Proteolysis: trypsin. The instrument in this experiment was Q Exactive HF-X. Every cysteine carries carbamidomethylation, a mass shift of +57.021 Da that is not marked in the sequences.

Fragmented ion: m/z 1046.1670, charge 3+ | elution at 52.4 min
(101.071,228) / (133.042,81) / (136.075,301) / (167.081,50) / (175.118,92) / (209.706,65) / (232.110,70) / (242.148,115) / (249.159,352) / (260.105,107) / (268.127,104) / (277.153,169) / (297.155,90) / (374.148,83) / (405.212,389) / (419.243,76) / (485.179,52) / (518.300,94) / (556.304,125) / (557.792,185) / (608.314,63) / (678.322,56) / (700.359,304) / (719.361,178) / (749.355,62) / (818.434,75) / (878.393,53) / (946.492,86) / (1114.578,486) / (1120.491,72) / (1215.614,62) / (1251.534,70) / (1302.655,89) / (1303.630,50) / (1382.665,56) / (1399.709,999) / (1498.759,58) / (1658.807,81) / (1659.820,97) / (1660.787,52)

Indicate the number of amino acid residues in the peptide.
26 residues.

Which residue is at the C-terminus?
Arginine (R).

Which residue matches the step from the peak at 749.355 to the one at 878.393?
Gap 129.038: glutamate (E), residue mass 129.043.

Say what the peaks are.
[(175.118, "y1 +R"), (419.243, "y3 +ML"), (556.304, "y4 +H"), (719.361, "y5 +Y"), (818.434, "y6 +V"), (946.492, "y7 +Q"), (1114.578, "y9 +PA"), (557.792, "y9++"), (1215.614, "y10 +T"), (608.314, "y10++"), (1302.655, "y11 +S"), (1399.709, "y12 +P"), (700.359, "y12++"), (1498.759, "y13 +V"), (1658.807, "y14 +C"), (277.153, "b2 +YL"), (405.212, "b3 +Q"), (518.300, "b4 +L"), (678.322, "b5 +C"), (749.355, "b6 +A"), (878.393, "b7 +E"), (1120.491, "b9 +QN"), (1251.534, "b10 +M"), (1382.665, "y12-NH3"), (249.159, "a2"), (232.110, "int(MQ-CO)"), (242.148, "int(LQ)"), (260.105, "int(MQ)"), (297.155, "int(PAQ)"), (374.148, "int(QNM)"), (101.071, "Imm-Q"), (133.042, "Imm-C(cam)"), (136.075, "Imm-Y"), (1659.820, "y14 M+1")]

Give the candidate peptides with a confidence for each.
1. YLQLCAEQNMQVCVPSTPAQVYHMLR: 99%